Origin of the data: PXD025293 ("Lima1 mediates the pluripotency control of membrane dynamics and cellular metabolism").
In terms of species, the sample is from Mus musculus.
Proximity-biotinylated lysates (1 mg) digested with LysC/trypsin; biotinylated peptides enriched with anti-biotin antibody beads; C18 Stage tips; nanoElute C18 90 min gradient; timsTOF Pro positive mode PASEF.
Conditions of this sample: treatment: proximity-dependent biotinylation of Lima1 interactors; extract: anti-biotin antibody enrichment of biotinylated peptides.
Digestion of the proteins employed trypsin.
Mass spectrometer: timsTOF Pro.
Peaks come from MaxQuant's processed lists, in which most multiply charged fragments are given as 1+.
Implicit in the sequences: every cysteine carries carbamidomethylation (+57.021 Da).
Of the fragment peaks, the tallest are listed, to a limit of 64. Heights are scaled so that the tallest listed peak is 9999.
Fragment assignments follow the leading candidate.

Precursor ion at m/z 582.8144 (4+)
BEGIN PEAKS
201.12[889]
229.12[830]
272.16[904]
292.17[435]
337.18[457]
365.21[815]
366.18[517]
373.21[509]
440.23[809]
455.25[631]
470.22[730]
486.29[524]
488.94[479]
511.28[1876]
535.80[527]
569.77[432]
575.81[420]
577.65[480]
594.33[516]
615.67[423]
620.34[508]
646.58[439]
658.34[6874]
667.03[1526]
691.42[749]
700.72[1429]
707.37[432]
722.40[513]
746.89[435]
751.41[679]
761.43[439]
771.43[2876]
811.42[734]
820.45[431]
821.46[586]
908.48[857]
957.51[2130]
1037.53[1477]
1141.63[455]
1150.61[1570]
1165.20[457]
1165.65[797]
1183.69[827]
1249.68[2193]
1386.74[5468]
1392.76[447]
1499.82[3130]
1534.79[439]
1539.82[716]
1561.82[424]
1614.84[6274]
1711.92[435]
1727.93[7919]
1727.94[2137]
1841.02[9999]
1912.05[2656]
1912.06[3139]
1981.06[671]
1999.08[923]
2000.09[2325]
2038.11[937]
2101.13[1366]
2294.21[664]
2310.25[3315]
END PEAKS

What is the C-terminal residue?
That is arginine (R).

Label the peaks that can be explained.
1841.02: y_15, 1727.93: y_14, 658.34: y_5, 1614.84: y_13, 1386.74: y_11, 1499.82: y_12, 771.43: y_6, 1912.05: y_16, 1249.68: y_10, 511.28: y_4, 1150.61: y_9, 667.03: y_17³⁺, 1037.53: y_8, 700.72: y_18³⁺, 1999.08: y_17, 272.16: SAI internal, 201.12: a_2, 908.48: y_7, 229.12: b_2, 440.23: y_3, 811.42: b_8-H2O, 470.22: b_5-H2O, 1539.82: b_14-H2O, 1981.06: y_17-H2O, 366.18: DLH internal, 373.21: LTSA internal, 575.81: y_9²⁺

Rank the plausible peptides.
DLTSAILDLHVLEHLFAQHR
Probability: 0.99
Other contenders: nothing close

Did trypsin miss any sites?
Missed cleavages: none.

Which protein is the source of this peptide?
Tyrosine-protein kinase JAK3 (Jak3, Q62137), residues 123 to 142.